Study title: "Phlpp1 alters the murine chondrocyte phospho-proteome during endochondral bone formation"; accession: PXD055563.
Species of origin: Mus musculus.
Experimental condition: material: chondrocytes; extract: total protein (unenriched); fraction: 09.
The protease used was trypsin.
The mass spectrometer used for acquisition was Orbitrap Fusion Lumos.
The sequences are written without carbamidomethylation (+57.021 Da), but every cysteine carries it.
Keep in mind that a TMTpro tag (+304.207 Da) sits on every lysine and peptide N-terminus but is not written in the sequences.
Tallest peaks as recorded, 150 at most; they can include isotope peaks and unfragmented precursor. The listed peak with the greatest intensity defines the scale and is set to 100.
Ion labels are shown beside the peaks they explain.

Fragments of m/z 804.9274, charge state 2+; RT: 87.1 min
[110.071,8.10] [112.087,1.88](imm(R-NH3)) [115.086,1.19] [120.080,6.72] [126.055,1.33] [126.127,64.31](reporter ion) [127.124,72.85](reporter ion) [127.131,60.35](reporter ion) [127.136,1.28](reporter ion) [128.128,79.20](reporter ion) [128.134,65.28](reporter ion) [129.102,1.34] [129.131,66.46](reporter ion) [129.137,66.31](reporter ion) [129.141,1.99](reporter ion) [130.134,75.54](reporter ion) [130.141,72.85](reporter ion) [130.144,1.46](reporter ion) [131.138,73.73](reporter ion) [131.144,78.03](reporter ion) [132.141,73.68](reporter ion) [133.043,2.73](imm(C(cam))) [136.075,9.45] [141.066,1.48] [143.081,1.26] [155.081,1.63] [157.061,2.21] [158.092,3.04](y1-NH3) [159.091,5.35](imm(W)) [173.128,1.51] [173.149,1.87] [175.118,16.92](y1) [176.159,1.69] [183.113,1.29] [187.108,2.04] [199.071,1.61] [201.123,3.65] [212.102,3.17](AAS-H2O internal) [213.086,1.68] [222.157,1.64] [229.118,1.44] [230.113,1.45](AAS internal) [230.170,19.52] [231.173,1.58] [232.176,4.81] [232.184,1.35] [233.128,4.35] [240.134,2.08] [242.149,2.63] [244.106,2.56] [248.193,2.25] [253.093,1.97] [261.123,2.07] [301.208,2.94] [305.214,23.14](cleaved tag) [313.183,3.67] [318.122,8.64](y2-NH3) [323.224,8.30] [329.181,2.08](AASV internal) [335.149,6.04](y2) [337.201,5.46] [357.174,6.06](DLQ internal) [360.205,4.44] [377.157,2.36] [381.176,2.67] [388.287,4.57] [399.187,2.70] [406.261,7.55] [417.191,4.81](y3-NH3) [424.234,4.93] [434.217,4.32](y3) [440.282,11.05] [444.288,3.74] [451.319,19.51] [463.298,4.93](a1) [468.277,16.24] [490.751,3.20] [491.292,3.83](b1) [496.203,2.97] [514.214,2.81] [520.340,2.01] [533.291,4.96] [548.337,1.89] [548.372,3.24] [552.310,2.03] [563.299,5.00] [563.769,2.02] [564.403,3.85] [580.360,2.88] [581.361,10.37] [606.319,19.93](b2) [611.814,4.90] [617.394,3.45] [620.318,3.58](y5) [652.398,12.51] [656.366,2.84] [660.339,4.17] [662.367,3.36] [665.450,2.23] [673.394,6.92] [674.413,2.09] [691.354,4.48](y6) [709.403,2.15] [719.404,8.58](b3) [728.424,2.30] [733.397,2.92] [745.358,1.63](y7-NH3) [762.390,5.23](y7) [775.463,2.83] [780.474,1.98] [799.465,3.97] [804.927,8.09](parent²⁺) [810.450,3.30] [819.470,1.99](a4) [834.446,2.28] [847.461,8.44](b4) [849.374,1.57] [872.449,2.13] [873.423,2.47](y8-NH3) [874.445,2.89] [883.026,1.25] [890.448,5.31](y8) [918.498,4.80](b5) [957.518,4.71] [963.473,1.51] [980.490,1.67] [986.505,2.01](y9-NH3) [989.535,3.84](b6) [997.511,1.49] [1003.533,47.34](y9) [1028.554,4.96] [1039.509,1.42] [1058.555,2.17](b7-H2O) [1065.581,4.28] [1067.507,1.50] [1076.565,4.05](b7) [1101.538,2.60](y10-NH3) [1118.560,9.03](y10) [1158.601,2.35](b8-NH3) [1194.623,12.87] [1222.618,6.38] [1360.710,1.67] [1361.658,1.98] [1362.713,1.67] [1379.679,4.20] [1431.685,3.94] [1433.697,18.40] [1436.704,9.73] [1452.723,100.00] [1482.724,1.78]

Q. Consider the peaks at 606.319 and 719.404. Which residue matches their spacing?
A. Observed difference: 113.085. Matching residue: leucine or isoleucine (L/I). Residue mass: 113.084.

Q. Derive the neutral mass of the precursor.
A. The m/z less the proton mass (1.00728), all multiplied by 2, is 1607.840 Da.

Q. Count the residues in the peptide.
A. Residues: 11.

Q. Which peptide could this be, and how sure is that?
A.
* WDLQAASVVCR (very high)

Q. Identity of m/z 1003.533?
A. m/z 1003.533 is due to y9, that is, the last 9 residues (LQAASVVCR), charge 1+.

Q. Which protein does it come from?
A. Lysyl oxidase homolog 3 (Loxl3, Q9Z175), residues 337 to 347.

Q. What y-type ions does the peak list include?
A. y1, y2, y3, y5, y6, y7, y8, y9 and y10.